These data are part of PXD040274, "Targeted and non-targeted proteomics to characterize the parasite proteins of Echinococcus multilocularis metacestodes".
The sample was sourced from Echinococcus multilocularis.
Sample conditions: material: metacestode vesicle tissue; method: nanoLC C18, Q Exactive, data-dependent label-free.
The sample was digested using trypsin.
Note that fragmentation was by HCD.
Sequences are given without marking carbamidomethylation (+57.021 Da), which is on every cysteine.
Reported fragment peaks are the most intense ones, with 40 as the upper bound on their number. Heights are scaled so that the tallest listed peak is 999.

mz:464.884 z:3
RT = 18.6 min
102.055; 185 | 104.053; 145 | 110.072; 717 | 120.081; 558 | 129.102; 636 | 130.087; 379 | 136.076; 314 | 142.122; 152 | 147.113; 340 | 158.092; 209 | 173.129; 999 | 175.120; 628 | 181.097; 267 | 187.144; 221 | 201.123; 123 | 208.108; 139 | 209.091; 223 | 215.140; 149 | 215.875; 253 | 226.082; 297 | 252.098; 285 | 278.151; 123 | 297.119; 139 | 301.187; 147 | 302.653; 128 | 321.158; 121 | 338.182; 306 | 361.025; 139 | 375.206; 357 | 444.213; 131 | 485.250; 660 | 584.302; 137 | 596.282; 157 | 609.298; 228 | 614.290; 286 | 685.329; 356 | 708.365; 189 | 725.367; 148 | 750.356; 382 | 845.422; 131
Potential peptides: {"SIMSSHSNLTCR": "90%"}
Elemental formula: C54H93N19O20S2
Share of listed intensity explained: 29%
Bond coverage: 4 of 11
Observed mass: 1391.630 Da
Residues whose order the peaks leave open: S1-I2, M3-S5, S7-C11
Identified fragments: 175.120 y1+, 750.356 y6+, 444.213 y7++, 201.123 b2+, 158.092 y1-NH3+, 173.129 a2+, 104.053 imm M, 110.072 imm H